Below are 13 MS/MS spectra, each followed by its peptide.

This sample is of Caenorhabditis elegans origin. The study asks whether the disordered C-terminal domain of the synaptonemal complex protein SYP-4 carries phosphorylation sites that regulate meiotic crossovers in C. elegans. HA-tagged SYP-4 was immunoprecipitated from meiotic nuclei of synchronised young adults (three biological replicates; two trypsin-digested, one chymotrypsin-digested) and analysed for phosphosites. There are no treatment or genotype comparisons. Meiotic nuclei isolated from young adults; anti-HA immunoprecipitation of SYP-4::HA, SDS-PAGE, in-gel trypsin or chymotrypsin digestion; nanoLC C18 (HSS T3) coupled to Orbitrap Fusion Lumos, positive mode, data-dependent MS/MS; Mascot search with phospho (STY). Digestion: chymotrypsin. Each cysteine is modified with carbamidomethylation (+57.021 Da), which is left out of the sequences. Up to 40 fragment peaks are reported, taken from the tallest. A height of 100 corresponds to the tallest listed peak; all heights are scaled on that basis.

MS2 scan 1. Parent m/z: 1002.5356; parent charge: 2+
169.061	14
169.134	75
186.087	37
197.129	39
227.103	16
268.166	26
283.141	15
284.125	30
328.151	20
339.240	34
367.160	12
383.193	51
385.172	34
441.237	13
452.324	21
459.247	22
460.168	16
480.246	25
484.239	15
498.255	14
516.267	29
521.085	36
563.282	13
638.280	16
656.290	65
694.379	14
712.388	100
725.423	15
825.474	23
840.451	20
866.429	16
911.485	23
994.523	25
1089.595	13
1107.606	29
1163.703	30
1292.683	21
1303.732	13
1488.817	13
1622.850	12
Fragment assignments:
712.388,y7
383.193,int PVAD
186.087,b2
339.240,int PIK
385.172,int GPET
1163.703,y11
284.125,int GPE
516.267,y5
268.166,int PVA
480.246,int PVGPE
825.474,y8
459.247,y4
452.324,int PIKI
1292.683,b13
328.151,int PET
484.239,int PVADT
283.141,b3
169.061,b2-NH3
498.255,y5-H2O
694.379,y7-H2O
1488.817,b15
441.237,y4-H2O
1622.850,y16
Peptide call: GQPVADTGDPIKIPVGPETL (0.90)
Explained intensity: 58% | Cleavage: one end was not made by the enzyme

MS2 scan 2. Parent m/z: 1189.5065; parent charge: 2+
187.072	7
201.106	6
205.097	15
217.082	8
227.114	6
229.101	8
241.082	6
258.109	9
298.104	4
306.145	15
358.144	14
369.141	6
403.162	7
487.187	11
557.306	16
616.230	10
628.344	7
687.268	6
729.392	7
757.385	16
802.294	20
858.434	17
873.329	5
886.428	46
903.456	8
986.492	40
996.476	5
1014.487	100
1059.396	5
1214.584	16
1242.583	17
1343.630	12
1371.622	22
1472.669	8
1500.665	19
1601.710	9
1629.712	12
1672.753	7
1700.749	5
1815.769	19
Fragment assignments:
1014.487,b9
886.428,b8
986.492,a9
1371.622,b12
1500.665,b13
1815.769,b16
858.434,a8
1242.583,b11
757.385,b7
1214.584,a11
557.306,b5
306.145,y2
205.097,y1
358.144,int PME
1343.630,a12
1629.712,b14
487.187,int PMEE
616.230,int PMEEE
258.109,int EQ
1601.710,a14
229.101,int PM
217.082,int DT
1472.669,a13
187.072,int AD
403.162,y3-H2O
729.392,a7
1672.753,a15
628.344,b6
227.114,b2-NH3
201.106,int PM-CO
687.268,int PMEEEA
996.476,b9-H2O
1700.749,b15
Peptide call: SRLAEAEEQPMEEEADAADTW (0.99)
Explained intensity: 91% | Cleavage: one end was not made by the enzyme

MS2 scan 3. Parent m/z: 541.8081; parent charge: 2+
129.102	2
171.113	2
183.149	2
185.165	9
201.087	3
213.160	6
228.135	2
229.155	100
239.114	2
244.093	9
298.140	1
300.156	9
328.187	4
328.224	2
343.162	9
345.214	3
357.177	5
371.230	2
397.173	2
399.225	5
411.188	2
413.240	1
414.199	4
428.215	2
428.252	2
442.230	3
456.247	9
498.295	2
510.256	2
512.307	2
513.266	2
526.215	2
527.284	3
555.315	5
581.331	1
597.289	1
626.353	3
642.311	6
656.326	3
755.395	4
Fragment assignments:
229.155,y2
185.165,a2
244.093,int DQ
343.162,int DQV
300.156,int VAE
456.247,b4
213.160,b2
555.315,b5
357.177,int IDQ
399.225,int VAEV
414.199,int DQVA
755.395,b7
328.187,b3
201.087,int AE
626.353,b6
428.252,a4
328.224,y3
228.135,int QV
171.113,int VA
428.215,int QVAE
Peptide call: VIDQVAEVPL (0.90) or IDQVAEVPLV (0.10)
More than one peptide fits the precursor and some of the fragments.
Explained intensity: 82% | Cleavage: one end was not made by the enzyme

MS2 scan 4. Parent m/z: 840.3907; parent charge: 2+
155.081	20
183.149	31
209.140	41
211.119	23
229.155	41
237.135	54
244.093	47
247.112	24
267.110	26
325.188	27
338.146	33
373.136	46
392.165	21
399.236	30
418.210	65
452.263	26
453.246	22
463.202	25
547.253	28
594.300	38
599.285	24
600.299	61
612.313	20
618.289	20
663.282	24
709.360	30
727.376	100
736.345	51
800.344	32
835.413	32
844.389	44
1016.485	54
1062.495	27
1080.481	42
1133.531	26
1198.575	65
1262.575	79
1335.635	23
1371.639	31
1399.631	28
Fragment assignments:
1262.575,b11
418.210,y3
1198.575,b11-CH4SO
600.299,b5
1016.485,y9-CH4SO
373.136,int NEE
844.389,b7
1080.481,y9
338.146,int AEH
1371.639,a12
1399.631,b12
547.253,y4
325.188,b3-NH3
1062.495,b9
1133.531,b10
463.202,int PM(+15.99)FA
663.282,int PM(+15.99)FAAE
1335.635,b12-CH4SO
453.246,b4-H2O
392.165,int PM(+15.99)F
618.289,y5
Peptide call: KVNEEPM(+15.99)FAAEHVY (0.90)
Explained intensity: 53% | Cleavage: one end was not made by the enzyme

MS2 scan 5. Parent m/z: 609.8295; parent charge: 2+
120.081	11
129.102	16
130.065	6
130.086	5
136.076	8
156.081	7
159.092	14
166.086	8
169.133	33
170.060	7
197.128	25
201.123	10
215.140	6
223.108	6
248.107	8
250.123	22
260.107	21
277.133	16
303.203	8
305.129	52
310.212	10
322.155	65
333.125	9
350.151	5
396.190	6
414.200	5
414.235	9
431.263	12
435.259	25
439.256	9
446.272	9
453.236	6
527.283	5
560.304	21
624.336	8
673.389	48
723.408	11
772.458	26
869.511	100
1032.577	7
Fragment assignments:
869.511,y8
322.155,a2
673.389,y6
169.133,int PV-CO
772.458,y7
197.128,int PV
435.259,y8(2+)
560.304,y5
129.102,y1-H2O
159.092,imm. W
431.263,y4
310.212,int PVI
439.256,int PVIE
414.235,y4-NH3
136.076,imm. Y
624.336,int PVIEQG
303.203,y3
1032.577,y9
130.086,y1-NH3
350.151,b2
414.200,int EQGV
Peptide call: WYPVIEQGVK (0.99)
Explained intensity: 67% | Cleavage: one end was not made by the enzyme

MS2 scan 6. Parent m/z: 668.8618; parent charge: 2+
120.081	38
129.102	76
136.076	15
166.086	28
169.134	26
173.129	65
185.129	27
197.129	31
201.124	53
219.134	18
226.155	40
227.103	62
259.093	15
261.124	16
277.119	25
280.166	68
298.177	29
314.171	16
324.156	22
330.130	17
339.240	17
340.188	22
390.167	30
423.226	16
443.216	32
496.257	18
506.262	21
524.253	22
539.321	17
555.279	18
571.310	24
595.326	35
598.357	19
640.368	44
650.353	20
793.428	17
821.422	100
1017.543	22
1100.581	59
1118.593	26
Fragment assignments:
821.422,b7
280.166,int PVT-H2O
1100.581,b10-H2O
201.124,y2-H2O
120.081,imm. F
595.326,b5
298.177,int PVT
1118.593,b10
1017.543,b9
324.156,int PEP
219.134,y2
496.257,int KGYF
793.428,a7
423.226,int PEPV
136.076,imm. Y
Peptide call: VKGYFPEPVTVT (0.90)
Explained intensity: 42% | Cleavage: one end was not made by the enzyme

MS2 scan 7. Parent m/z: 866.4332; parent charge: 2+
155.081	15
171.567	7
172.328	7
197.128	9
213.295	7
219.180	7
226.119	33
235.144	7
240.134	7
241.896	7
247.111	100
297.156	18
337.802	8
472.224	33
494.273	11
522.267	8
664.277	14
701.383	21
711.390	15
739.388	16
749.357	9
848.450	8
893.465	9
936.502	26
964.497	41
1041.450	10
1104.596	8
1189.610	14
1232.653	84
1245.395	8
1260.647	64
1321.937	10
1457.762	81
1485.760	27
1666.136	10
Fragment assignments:
247.111,y2
1232.653,a15
1457.762,a18
1260.647,b15
964.497,b11
472.224,y5
226.119,int GAP
1485.760,b18
936.502,a11
297.156,int PAAG
739.388,b8
155.081,int PG
711.390,a8
1189.610,b14
893.465,b10
240.134,int PAA
Peptide call: SQRPAAGAPGAPAGAPGAPM (0.90)
Explained intensity: 77% | Cleavage: one end was not made by the enzyme

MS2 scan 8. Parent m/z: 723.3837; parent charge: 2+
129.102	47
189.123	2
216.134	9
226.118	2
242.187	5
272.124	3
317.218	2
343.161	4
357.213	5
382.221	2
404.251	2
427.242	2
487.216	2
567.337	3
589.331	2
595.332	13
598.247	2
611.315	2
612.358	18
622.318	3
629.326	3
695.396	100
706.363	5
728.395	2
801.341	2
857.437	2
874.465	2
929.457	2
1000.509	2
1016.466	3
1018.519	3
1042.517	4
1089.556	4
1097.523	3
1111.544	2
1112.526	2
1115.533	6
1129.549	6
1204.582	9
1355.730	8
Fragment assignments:
1204.582,y13
1129.549,b12
357.213,b3
242.187,b2
343.161,int VEN
1042.517,b11
1089.556,y12
1018.519,y11
629.326,b7
1111.544,b12-H2O
1000.509,y11-H2O
589.331,y6
874.465,y9
1112.526,b12-NH3
857.437,b9
611.315,b7-H2O
728.395,b8
404.251,y4
317.218,y3
189.123,y2
Peptide call: LKDAGSGVENASKVA (0.98)
Explained intensity: 22% | Cleavage: one end was not made by the enzyme

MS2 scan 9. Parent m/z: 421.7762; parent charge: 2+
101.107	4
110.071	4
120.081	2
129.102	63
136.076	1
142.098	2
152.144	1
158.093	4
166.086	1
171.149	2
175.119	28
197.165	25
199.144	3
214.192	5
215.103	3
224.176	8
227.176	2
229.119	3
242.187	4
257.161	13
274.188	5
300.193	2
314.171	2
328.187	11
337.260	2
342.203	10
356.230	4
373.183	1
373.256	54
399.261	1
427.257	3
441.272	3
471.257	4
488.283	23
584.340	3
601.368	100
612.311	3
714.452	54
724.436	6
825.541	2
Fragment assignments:
601.368,y5
373.256,y3
714.452,y6
175.119,y1
488.283,y4
257.161,y2-NH3
328.187,int LDV
342.203,int ILD
224.176,b2-H2O
214.192,a2
274.188,y2
101.107,a1
471.257,y4-NH3
158.093,y1-NH3
242.187,b2
356.230,y3-NH3
229.119,int LD
215.103,int DV
441.272,int ILDV
199.144,int VV
427.257,int LDVV
584.340,y5-NH3
171.149,int VV-CO
227.176,int IL
314.171,int DVV
337.260,b3-H2O
Peptide call: KILDVVR (0.99)
Explained intensity: 75% | Cleavage: one end was not made by the enzyme

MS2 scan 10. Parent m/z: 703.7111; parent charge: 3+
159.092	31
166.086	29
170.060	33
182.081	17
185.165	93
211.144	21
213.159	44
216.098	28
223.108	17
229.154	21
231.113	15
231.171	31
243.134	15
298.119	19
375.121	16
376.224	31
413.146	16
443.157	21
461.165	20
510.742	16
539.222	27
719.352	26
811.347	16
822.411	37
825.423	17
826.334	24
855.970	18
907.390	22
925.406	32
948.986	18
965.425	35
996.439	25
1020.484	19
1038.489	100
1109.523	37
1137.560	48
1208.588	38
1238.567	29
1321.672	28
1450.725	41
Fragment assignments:
1038.489,b10
185.165,a2
1137.560,b11
213.159,b2
1450.725,b14
1208.588,b12
822.411,b8
231.171,y2
1321.672,b13
1020.484,b10-H2O
948.986,y18(2+)
825.423,b16(2+)
510.742,b10-H2O(2+)
243.134,int LE
Peptide call: VLSDAQHASEVALEKATQVL (0.90)
Explained intensity: 47% | Cleavage: one end was not made by the enzyme

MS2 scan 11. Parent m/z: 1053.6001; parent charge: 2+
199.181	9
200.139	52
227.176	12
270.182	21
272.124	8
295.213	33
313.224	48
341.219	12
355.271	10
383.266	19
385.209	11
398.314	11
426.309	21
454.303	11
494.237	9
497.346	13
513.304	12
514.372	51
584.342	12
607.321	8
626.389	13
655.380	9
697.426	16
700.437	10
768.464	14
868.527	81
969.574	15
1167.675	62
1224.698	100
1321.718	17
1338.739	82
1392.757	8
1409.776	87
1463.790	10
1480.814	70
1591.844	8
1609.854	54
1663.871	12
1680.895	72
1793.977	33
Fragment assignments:
1224.698,y12
1409.776,y14
1338.739,y13
868.527,y8
1680.895,y17
1480.814,y15
1167.675,y11
1609.854,y16
200.139,b2
514.372,y4
313.224,b3
295.213,b3-H2O
1793.977,y18
426.309,b4
1321.718,y13-NH3
697.426,b7
969.574,y9
768.464,b8
497.346,b5
626.389,b6
584.342,y11(2+)
227.176,y2-H2O
1663.871,y17-NH3
385.209,int IAEA
398.314,a4
355.271,int KII
700.437,y6
1463.790,y15-NH3
1392.757,y14-NH3
272.124,int AEA
1591.844,y16-H2O
Peptide call: AKIIAEAANGPTTPAADRILL (0.99)
Explained intensity: 91% | Cleavage: one end was not made by the enzyme

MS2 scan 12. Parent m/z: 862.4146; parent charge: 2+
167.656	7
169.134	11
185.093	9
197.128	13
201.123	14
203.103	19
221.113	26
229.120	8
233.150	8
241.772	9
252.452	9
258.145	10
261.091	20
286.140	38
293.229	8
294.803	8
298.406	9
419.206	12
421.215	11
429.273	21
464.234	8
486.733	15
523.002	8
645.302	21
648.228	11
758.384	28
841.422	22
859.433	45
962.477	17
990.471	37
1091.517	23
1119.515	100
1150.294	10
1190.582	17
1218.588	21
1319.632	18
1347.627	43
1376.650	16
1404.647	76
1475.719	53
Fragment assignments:
1119.515,b9
1404.647,b12
859.433,b7
1347.627,b11
286.140,int VEG
990.471,b8
758.384,b6
221.113,y2
1091.517,a9
841.422,b7-H2O
1218.588,b10
645.302,b5
261.091,int ME
203.103,y2-H2O
1319.632,a11
962.477,a8
1190.582,a10
1376.650,a12
486.733,b8-H2O(2+)
201.123,int VT
419.206,b3
421.215,b7-H2O(2+)
258.145,int GVT
229.120,int EV
Peptide call: RDFPELTMEVEGVTT (0.99)
Explained intensity: 76% | Cleavage: one end was not made by the enzyme

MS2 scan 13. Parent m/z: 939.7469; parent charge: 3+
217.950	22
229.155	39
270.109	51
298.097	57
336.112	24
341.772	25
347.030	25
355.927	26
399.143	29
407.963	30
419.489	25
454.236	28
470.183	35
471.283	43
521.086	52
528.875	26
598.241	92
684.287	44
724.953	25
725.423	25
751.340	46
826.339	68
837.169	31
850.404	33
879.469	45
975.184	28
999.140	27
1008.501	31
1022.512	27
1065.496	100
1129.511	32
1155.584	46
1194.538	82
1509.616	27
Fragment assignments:
1065.496,y10
598.241,b5
1194.538,y11
826.339,b7
298.097,b2
270.109,int PDG
751.340,y6
470.183,b4
850.404,y7
399.143,b3
1509.616,b14
Peptide call: HCTAQPMPDGLADDIEGGTVNARDEF at M+1 (0.90)
Explained intensity: 46%